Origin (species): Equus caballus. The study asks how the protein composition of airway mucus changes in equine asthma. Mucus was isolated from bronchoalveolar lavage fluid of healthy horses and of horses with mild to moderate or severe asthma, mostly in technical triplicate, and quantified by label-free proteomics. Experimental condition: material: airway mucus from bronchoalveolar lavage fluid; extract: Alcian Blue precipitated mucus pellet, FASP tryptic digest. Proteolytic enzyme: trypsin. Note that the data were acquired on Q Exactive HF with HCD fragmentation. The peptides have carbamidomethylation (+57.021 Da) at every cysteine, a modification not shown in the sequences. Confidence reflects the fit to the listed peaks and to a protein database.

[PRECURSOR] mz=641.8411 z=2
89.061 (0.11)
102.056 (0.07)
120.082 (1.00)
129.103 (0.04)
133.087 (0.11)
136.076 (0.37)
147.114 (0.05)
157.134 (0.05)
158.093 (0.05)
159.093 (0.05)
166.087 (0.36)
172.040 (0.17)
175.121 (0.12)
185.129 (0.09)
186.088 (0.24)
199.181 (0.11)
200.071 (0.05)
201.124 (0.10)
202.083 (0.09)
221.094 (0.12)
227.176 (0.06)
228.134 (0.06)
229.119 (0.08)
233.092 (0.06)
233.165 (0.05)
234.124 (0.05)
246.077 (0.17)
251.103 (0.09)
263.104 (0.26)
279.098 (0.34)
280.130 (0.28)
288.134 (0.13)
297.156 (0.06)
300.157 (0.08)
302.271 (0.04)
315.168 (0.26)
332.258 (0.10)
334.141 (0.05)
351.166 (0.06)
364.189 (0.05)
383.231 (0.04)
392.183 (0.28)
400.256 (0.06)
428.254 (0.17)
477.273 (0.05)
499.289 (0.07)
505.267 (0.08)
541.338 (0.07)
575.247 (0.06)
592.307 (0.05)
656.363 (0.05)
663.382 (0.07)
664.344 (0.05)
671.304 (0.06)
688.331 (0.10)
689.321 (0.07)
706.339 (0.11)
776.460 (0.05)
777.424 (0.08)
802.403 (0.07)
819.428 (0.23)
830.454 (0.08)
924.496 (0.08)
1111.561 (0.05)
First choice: YDIISNILANF
Posterior probability: 99%
Modified residues: none
Monoisotopic mass: 1281.6605 Da
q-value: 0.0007
Protein: Uncharacterized protein (LOC100064703, F6RP73)
Residues: 164-174
Protein's organism: Equus caballus
Measured neutral mass: 1281.668 Da
Fragment matches: 166.087 is y1, 280.130 is y2, 351.166 is y3, 279.098 is b2, 392.183 is b3, 505.267 is b4, 706.339 is b6, 819.428 is b7, 263.104 is y2-NH3, 334.141 is y3-NH3, 688.331 is b6-H2O, 689.321 is b6-NH3, 802.403 is b7-NH3, 251.103 is a2, 364.189 is a3, 477.273 is a4, 157.134 is int LA-CO, 158.093 is int AN-CO, 185.129 is int LA, 186.088 is int AN, 199.181 is int II-CO, 201.124 is int IS, 202.083 is int SN, 227.176 is int II, 228.134 is int NI, 229.119 is int DI, 297.156 is int ISN-H2O, 315.168 is int ISN, 428.254 is int IISN, 120.082 is Imm-F, 136.076 is Imm-Y